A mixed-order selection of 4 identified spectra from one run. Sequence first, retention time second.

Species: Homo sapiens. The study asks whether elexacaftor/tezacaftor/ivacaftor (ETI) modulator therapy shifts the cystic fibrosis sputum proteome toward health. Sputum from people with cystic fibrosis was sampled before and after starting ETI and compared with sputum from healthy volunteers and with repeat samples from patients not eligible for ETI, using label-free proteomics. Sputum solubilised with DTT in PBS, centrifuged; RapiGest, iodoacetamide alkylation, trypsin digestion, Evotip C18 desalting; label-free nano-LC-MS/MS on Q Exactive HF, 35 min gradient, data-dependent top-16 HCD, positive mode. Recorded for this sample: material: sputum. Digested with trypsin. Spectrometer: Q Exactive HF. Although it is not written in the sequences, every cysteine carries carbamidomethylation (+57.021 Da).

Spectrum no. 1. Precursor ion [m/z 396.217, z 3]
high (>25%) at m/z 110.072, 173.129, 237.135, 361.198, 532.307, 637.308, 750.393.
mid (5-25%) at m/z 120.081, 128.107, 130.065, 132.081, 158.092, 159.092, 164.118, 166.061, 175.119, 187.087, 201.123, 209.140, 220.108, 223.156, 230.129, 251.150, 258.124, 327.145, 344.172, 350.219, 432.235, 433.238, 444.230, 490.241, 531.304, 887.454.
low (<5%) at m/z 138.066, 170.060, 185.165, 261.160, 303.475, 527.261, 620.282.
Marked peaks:
y1 +R: 175.119
y2 +W: 361.198
y3 +E: 490.241
y4 +F: 637.308
y5 +L: 750.393
y6 +H: 887.454
y6^2: 444.230
b2 +SI: 201.123
y1-NH3: 158.092
y2-NH3: 344.172
y4-NH3: 620.282
a2: 173.129
internal-VH-CO: 209.140
internal-HL-CO: 223.156
internal-VH: 237.135
internal-HL: 251.150
internal-LF: 261.160
internal-IVH: 350.219
internal-HLFE: 527.261
immonium H: 110.072
immonium F: 120.081
immonium W: 159.092
Candidate: SIVHLFEWR (very high)
Elution time: 26.1 minutes

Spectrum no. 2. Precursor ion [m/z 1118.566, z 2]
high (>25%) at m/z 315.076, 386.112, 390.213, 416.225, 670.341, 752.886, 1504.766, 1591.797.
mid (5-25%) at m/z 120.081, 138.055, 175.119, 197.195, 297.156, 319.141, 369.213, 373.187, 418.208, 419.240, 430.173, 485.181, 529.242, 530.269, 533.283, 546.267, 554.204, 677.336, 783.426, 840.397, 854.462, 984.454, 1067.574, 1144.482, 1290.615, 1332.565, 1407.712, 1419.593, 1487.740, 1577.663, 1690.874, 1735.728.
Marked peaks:
y1 +R: 175.119
y3 +PF: 419.240
y4 +N: 533.283
y5 +H: 670.341
y6 +I: 783.426
y7 +A: 854.462
y9 +NV: 1067.574
y12 +PNE: 1407.712
y13 +P: 1504.766
y13^2: 752.886
y14 +S: 1591.797
y15 +V: 1690.874
b4: 319.141
b5 +V: 418.208
b6 +Q: 546.267
y13-NH3: 1487.740
b6-NH3: 529.242
a5: 390.213
immonium F: 120.081
Candidate: GFGGVQVSPPNENVAIHNPFR (very high)
Elution time: 25.4 minutes

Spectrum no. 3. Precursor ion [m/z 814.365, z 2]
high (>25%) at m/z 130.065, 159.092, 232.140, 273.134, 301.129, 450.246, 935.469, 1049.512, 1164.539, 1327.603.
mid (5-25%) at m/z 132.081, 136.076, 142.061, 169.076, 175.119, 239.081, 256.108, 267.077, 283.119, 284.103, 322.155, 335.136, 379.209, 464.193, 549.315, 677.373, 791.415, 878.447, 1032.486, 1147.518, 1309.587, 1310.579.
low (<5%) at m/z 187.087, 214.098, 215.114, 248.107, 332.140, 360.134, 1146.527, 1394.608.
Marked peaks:
y1 +R: 175.119
y2 +G: 232.140
y3 +F: 379.209
y4 +A: 450.246
y5 +V: 549.315
y6 +Q: 677.373
y7 +N: 791.415
y8 +S: 878.447
y9 +G: 935.469
y10 +N: 1049.512
y11 +D: 1164.539
y12 +Y: 1327.603
b2 +NW: 301.129
b3 +Y: 464.193
y2-NH3: 215.114
y10-NH3: 1032.486
y11-H2O: 1146.527
y11-NH3: 1147.518
y12-H2O: 1309.587
y12-NH3: 1310.579
b2-H2O: 283.119
b2-NH3: 284.103
a2: 273.134
immonium Y: 136.076
immonium W: 159.092
Candidate: NWYDNGSNQVAFGR (very high)
Elution time: 24.5 minutes

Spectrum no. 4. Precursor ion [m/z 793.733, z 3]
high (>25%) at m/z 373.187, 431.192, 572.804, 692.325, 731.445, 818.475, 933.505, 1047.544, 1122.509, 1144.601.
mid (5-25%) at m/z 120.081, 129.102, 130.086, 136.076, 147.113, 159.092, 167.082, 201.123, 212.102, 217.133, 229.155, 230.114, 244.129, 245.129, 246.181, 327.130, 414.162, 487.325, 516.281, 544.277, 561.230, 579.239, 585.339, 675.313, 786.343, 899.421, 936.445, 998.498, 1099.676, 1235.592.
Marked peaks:
y1 +K: 147.113
y2 +V: 246.181
y4 +QI: 487.325
y6 +PF: 731.445
y7 +S: 818.475
y8 +D: 933.505
y9 +N: 1047.544
y10 +P: 1144.601
y10^2: 572.804
b2 +KD: 244.129
b5 +YGD: 579.239
b6 +L: 692.325
b8 +PF: 936.445
b10 +AD: 1122.509
b11 +I: 1235.592
y1-H2O: 129.102
y1-NH3: 130.086
y2-NH3: 229.155
b5-H2O: 561.230
internal-PN: 212.102
internal-PF-CO: 217.133
internal-PF: 245.129
internal-PND: 327.130
internal-PFQ: 373.187
internal-PNDS: 414.162
internal-PFAD: 431.192
internal-PFADI: 544.277
internal-PFQIV: 585.339
immonium F: 120.081
immonium Y: 136.076
Candidate: KDYGDLPFADIPNDSPFQIVK (very high)
Elution time: 30.3 minutes